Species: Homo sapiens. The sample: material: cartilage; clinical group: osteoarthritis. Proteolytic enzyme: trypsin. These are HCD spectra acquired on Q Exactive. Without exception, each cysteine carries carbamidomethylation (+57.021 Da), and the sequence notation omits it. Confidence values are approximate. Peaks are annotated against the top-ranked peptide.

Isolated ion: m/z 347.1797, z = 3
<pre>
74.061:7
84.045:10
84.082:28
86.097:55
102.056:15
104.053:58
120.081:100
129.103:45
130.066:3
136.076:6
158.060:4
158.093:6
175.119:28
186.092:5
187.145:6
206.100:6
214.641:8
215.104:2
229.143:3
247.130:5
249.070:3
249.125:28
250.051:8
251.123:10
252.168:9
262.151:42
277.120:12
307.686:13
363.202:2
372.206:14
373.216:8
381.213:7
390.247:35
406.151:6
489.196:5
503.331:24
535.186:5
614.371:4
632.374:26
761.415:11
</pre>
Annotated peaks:
175.119	y1 +R
262.151	y2 +S
390.247	y3 +K
503.331	y4 +L
252.168	y4++
632.374	y5 +E
761.415	y6 +E
381.213	y6++
158.093	y1-NH3
373.216	y3-NH3
307.686	y5-H2O++
372.206	y6-H2O++
251.123	a2
249.125	internal-FE-CO
277.120	internal-FE
84.045	immonium E-H2O
84.082	immonium K-NH3
86.097	immonium L/I
102.056	immonium E
104.053	immonium M
120.081	immonium F
Shortlist:
1) MFEELKSR [0.99]
Modifications: none; Molecular formula: C45H74N12O14S; Calculated monoisotopic mass: 1038.5168 Da; Error: +0.4 ppm; Explained intensity: 80%; Backbone bonds with an ion: 6 of 7; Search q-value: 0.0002; Protein: Tetranectin (CLEC3B, P05452); Order taken from the database: M1-F2